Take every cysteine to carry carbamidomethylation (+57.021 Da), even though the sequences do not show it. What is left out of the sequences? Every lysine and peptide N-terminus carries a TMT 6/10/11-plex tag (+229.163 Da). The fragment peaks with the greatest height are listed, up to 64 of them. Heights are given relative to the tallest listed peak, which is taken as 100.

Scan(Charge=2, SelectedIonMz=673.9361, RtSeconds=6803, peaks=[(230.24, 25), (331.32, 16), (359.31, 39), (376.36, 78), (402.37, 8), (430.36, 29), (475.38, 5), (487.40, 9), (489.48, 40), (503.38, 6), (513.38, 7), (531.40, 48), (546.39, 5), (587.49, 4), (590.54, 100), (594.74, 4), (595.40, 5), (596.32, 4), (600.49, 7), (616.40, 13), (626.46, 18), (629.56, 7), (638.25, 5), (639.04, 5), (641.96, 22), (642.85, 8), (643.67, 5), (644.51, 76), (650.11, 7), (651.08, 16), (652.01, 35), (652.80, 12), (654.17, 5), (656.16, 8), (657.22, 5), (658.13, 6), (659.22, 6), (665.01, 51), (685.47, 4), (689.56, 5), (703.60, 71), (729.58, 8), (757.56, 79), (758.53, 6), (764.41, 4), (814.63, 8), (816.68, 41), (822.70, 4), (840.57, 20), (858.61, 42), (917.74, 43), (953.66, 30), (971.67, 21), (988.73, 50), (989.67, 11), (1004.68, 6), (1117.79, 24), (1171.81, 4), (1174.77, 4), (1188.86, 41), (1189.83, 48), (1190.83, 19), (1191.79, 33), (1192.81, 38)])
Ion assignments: 331.32 = a1, 359.31 = b1, 376.36 = y1, 402.37 = a2, 430.36 = b2, 489.48 = y2, 503.38 = a3, 513.38 = b3-H2O, 531.40 = b3, 590.54 = y3, 616.40 = a4, 626.46 = b4-H2O, 644.51 = b4, 665.01 = prec-H2O++, 703.60 = y4, 729.58 = a5, 757.56 = b5, 758.53 = b5 isotope, 816.68 = y5, 840.57 = b6-H2O, 858.61 = b6, 917.74 = y6, 953.66 = b7-H2O, 971.67 = b7, 988.73 = y7, 989.67 = y7 isotope
Peptide call: EATLITIK
Certainty: firm
Competing matches: nothing close
Backbone bonds with an ion: 7 of 7 | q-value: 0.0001 | Precursor neutral mass: 1345.858 Da | Residues the ladder does not order: none

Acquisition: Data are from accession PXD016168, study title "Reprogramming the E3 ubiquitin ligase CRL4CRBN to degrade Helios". The sample derives from Homo sapiens. Conditions of this sample: run type: fraction series; strain: Jurkat; material: cells; health: T-cell acute lymphoblastic leukemia cell line; time: 4 hours; tmt channels: vehicle (DMSO) x3, ALV1 1 µM, ALV2 1 µM; fraction: 21. Protein cleavage by trypsin. Acquired on Orbitrap Fusion Lumos with CID. Low-resolution MS/MS; allow 0.5 m/z on fragment masses.